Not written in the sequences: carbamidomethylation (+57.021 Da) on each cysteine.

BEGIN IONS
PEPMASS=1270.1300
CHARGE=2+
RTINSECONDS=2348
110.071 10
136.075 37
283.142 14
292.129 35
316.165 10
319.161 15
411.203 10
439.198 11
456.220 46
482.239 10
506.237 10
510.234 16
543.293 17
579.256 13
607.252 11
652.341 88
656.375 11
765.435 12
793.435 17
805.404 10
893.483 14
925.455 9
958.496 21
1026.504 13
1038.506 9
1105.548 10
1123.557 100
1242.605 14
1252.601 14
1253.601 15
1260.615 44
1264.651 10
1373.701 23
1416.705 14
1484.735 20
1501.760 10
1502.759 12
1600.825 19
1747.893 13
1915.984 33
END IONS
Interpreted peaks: {"319.161": "y3", "456.220": "y4", "652.341": "y6", "925.455": "y8", "1026.504": "y9", "1123.557": "y10", "1260.615": "y11", "1373.701": "y12", "1501.760": "y13", "1600.825": "y14", "1747.893": "y15", "1915.984": "y17", "958.496": "y17++", "292.129": "b3", "439.198": "b4", "510.234": "b5", "1038.506": "b10", "1416.705": "b13", "1105.548": "y10-H2O", "1242.605": "y11-H2O", "1484.735": "y13-NH3", "607.252": "b6-NH3", "411.203": "a4", "482.239": "a5", "283.142": "internal-ANP", "316.165": "internal-PAF", "506.237": "internal-PVHGD", "543.293": "internal-PAFVQ", "656.375": "internal-PAFVQI", "110.071": "imm. H", "136.075": "imm. Y", "1502.759": "y13 isotope"}
Proposed peptides: {"GAYFANPAFVQIHPTCIPVHGDK": "high, 99%"}
PTMs: only the fixed ones
Precursor error: -0.9 ppm
Cleavages seen: 15 of 22
Protein match: succinate dehydrogenase (sdhA, A0A0S3UKA6)
Order not shown by the fragments: G1-Y3, P7-A8, C16-I17, P18-V19, G21-K23

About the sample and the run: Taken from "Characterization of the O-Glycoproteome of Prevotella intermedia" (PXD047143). Taxon: Prevotella intermedia ATCC 25611 = DSM 20706. The sample: strain: ATCC 25611. The peptides come from proteins digested with trypsin. MS instrument: Orbitrap Fusion Lumos.